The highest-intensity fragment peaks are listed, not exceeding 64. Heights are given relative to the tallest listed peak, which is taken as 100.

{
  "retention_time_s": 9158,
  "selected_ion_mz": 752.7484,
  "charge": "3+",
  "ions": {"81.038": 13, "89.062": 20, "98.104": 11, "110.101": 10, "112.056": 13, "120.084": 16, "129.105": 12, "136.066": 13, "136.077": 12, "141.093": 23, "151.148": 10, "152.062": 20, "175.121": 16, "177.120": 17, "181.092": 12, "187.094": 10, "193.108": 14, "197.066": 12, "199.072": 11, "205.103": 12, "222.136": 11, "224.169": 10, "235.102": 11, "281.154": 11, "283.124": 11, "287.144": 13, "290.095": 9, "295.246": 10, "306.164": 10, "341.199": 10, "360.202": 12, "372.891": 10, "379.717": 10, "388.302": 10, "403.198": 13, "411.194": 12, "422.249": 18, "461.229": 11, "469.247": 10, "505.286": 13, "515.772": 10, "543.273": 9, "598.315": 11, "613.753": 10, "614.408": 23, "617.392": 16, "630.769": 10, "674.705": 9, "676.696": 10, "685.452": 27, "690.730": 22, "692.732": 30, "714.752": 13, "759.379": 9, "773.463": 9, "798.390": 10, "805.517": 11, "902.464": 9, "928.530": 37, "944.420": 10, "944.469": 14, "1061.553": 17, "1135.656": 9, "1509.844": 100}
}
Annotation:
y(1) +R 175.12
y(6) 614.41
y(7) +A 685.45
y(9) +NE 928.53
b(6)-H2O 543.27
imm F 120.08
Best hit: GTPGFTGADLANLINEAALLAAR (low, 60%)

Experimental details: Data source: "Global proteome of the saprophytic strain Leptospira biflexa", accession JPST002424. The study catalogues the global proteome of the saprophytic spirochete Leptospira biflexa serovar Patoc strain Patoc 1 (Paris). It compares the proteome with that of pathogenic Leptospira interrogans by orthology analysis. The runs are gel sections of SDS-PAGE lanes of L. biflexa protein samples. Sample conditions: organism: Leptospira biflexa; strain: serovar Patoc strain Patoc 1 (Paris); fraction: gel section 9. Enzyme used for proteolysis: trypsin. Spectrometer: Q Exactive.